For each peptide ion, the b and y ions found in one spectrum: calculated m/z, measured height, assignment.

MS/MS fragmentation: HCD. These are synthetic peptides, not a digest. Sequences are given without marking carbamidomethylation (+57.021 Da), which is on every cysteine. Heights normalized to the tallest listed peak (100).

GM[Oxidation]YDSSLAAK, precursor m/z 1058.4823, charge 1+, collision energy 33
147.113: 20% <y1>
205.064: 49% <b2>
218.150: 41% <y2>
289.187: 100% <y3>
368.127: 12% <b3>
402.271: 75% <y4>
483.154: 46% <b4>
489.303: 61% <y5>
570.186: 14% <b5>
576.335: 94% <y6>
657.218: 21% <b6>
691.362: 31% <y7>
841.340: 18% <b8>
854.425: 42% <y8>

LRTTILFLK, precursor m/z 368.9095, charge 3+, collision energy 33
147.113: 71% <y1>
260.197: 67% <y2>
270.192: 20% <b2>
371.240: 11% <b3>
407.265: 56% <y3>
472.288: 100% <b4>
520.349: 45% <y4>
585.372: 45% <b5>
633.433: 2% <y5>
698.456: 5% <b6>

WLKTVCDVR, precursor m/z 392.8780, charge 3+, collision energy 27
175.119: 10% <y1>
274.187: 100% <y2>
275.126: 10% <y4^2+>
300.171: 2% <b2>
324.660: 2% <y5^2+>
375.184: 3% <y6^2+>
389.214: 27% <y3>
439.232: 33% <y7^2+>
495.774: 35% <y8^2+>
529.313: 2% <b4>
549.245: 55% <y4>
648.313: 20% <y5>
749.361: 78% <y6>
877.456: 2% <y7>

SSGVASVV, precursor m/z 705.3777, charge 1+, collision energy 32
175.071: 11% <b2>
217.155: 35% <y2>
232.093: 76% <b3>
304.187: 9% <y3>
331.161: 100% <b4>
375.224: 13% <y4>
402.198: 69% <b5>
489.230: 34% <b6>
588.299: 16% <b7>

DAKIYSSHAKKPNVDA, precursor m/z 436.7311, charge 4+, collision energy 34
187.071: 69% <b2>
205.082: 56% <y2>
315.166: 51% <b3>
385.204: 11% <y11^3+>
421.740: 11% <y8^2+>
428.250: 100% <b4>
451.722: 22% <b8^2+>
477.253: 10% <y13^3+>
480.925: 19% <b13^3+>
490.270: 90% <y9^2+>
513.947: 67% <b14^3+>
515.246: 21% <y5>
519.951: 15% <y14^3+>
533.786: 30% <y10^2+>
543.630: 10% <y15^3+>
551.288: 12% <b10^2+>
552.290: 90% <b15^3+>
577.302: 52% <y11^2+>
591.314: 23% <b5>
643.341: 9% <y6>
658.833: 33% <y12^2+>
715.375: 13% <y13^2+>
765.378: 10% <b7>
770.418: 10% <b14^2+>
771.436: 6% <y7>
842.473: 9% <y8>

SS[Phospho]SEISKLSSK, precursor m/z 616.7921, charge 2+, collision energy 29
147.113: 26% <y1>
234.145: 20% <y2>
321.177: 28% <y3>
381.740: 5% <y7^2+>
434.261: 22% <y4>
489.777: 28% <y9^2+>
562.356: 17% <y5>
649.388: 100% <y6>
762.472: 55% <y7>
891.515: 30% <y8>
978.547: 7% <y9>

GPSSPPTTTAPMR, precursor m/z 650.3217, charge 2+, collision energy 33
155.081: 12% <b2>
175.119: 4% <y1>
242.114: 7% <b3>
329.146: 5% <b4>
403.212: 6% <y3>
426.198: 1% <b5>
437.726: 12% <y8^2+>
474.249: 5% <y4>
486.253: 100% <y9^2+>
529.769: 2% <y10^2+>
575.297: 4% <y5>
676.345: 6% <y6>
777.392: 8% <y7>
874.445: 40% <y8>
971.498: 59% <y9>
1058.530: 8% <y10>
1145.562: 10% <y11>

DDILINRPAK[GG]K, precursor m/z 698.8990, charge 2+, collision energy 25
147.113: 11% <y1>
231.061: 8% <b2>
344.145: 64% <b3>
389.251: 10% <y2>
457.229: 45% <b4>
470.788: 18% <y7^2+>
527.330: 41% <y8^2+>
557.341: 25% <y4>
583.872: 100% <y9^2+>
625.846: 9% <b10^2+>
641.385: 34% <y10^2+>
713.442: 16% <y5>
827.485: 68% <y6>
840.457: 27% <b7>
940.569: 69% <y7>
1008.547: 11% <b9>
1053.653: 32% <y8>
1250.685: 16% <b10>

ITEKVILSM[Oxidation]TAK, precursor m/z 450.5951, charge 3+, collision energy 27
147.113: 5% <y1>
215.139: 12% <b2>
218.150: 3% <y2>
277.136: 3% <y5^2+>
319.198: 5% <y3>
333.678: 4% <y6^2+>
342.718: 1% <b6^2+>
466.233: 7% <y4>
472.277: 7% <b4>
503.802: 26% <y9^2+>
553.265: 53% <y5>
568.323: 16% <y10^2+>
571.345: 28% <b5>
618.847: 100% <y11^2+>
666.349: 46% <y6>
684.429: 25% <b6>
779.433: 41% <y7>
797.513: 1% <b7>
878.502: 28% <y8>
1006.597: 6% <y9>

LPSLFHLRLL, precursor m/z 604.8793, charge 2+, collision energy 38
132.102: 2% <y1>
211.144: 14% <b2>
245.186: 2% <y2>
298.176: 34% <b3>
326.219: 17% <y5^2+>
348.197: 1% <b6^2+>
399.753: 13% <y6^2+>
401.287: 19% <y3>
411.260: 3% <b4>
456.295: 8% <y7^2+>
482.790: 7% <b8^2+>
499.811: 17% <y8^2+>
514.371: 37% <y4>
539.332: 5% <b9^2+>
548.337: 42% <y9^2+>
651.430: 82% <y5>
695.388: 5% <b6>
798.498: 87% <y6>
911.583: 41% <y7>
964.573: 2% <b8>
998.615: 100% <y8>
1077.657: 2% <b9>
1095.667: 32% <y9>

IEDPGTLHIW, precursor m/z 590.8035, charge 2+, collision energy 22
205.097: 9% <y1>
243.134: 84% <b2>
318.181: 4% <y2>
358.161: 74% <b3>
412.227: 20% <y7^2+>
432.217: 3% <b8^2+>
455.240: 6% <y3>
469.740: 38% <y8^2+>
488.759: 6% <b9^2+>
512.235: 1% <b5>
534.261: 3% <y9^2+>
568.324: 5% <y4>
613.283: 3% <b6>
669.372: 3% <y5>
726.393: 10% <y6>
823.446: 99% <y7>
863.426: 5% <b8>
938.473: 100% <y8>
976.510: 7% <b9>
1067.516: 19% <y9>

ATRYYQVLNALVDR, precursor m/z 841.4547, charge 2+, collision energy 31
173.092: 9% <b2>
175.119: 100% <y1>
290.146: 8% <y2>
329.193: 22% <b3>
492.257: 8% <b4>
555.291: 16% <b9^2+>
590.809: 16% <b10^2+>
687.378: 11% <y6>
755.412: 15% <y12^2+>
800.462: 21% <y7>
882.447: 16% <b7>
899.531: 23% <y8>
995.531: 10% <b8>
1027.589: 25% <y9>
1190.653: 29% <y10>
1293.695: 13% <b11>
1353.716: 33% <y11>
1507.790: 67% <b13>

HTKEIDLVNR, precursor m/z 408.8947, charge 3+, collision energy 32
175.119: 34% <y1>
194.619: 1% <y3^2+>
239.114: 22% <b2>
248.629: 11% <b4^2+>
251.161: 2% <y4^2+>
289.162: 45% <y2>
305.171: 10% <b5^2+>
362.685: 15% <b6^2+>
367.209: 6% <b3>
388.230: 100% <y3>
419.227: 3% <b7^2+>
493.785: 2% <y8^2+>
496.251: 14% <b4>
501.314: 88% <y4>
544.309: 2% <y9^2+>
609.336: 9% <b5>
616.341: 98% <y5>
724.362: 14% <b6>
729.425: 14% <y6>
837.446: 3% <b7>
858.468: 10% <y7>

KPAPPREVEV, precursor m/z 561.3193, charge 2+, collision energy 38
118.086: 4% <y1>
226.155: 9% <b2>
297.192: 6% <b3>
413.227: 35% <y7^2+>
497.272: 3% <y9^2+>
502.780: 2% <b9^2+>
631.341: 5% <y5>
728.394: 27% <y6>
825.446: 91% <y7>
896.484: 51% <y8>
993.536: 100% <y9>